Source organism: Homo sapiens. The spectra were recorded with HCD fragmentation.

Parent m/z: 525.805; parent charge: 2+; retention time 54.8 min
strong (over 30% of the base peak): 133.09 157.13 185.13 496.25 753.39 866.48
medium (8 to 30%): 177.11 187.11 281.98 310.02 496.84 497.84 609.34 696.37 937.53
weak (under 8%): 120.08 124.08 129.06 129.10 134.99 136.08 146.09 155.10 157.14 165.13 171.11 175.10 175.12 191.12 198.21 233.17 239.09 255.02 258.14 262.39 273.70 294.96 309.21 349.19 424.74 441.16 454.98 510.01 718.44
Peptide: LALGSLFSSR (confidence 99%)
Modified residues: none
Bond coverage: 8 of 9
Organism: Homo sapiens
Order taken from the database: none
Peak annotations: 175.12 [y1], 349.19 [y3], 496.25 [y4], 609.34 [y5], 696.37 [y6], 753.39 [y7], 866.48 [y8], 937.53 [y9], 185.13 [b2], 424.74 [y8-H2O^2], 157.13 [a2], 171.11 [int(LG)], 258.14 [int(LGS)], 120.08 [imm(F)]